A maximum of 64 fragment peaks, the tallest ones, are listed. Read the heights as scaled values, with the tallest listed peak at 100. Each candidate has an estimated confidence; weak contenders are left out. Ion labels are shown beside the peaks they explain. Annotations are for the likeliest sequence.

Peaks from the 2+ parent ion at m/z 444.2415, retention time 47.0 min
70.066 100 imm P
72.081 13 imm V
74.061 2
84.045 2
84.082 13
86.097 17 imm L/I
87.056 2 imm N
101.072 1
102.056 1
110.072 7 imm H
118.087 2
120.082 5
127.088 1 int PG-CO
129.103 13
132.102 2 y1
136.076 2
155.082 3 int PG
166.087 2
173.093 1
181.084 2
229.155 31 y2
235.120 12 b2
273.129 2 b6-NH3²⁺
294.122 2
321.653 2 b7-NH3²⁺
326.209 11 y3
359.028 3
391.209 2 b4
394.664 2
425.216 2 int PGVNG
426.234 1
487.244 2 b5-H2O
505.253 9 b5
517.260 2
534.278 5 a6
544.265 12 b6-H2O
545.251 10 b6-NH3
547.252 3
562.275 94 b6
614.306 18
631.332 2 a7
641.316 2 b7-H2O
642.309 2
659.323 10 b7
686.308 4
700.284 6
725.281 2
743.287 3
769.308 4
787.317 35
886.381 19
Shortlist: {"HPGVNGPPL": "99%"}
Molecular formula: C40H62N12O11 | Precursor error: +2.6 ppm | Bonds covered: 6 of 8 | Neutral mass: 886.468 Da | Stretches of unproven order: H1-P2, G3-V4

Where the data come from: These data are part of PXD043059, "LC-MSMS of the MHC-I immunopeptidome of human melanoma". The sample is from Homo sapiens. Sample details: extract: MHC class I immunoprecipitated peptides. These are peptides measured without any protease digest. Instrument | orbitrap.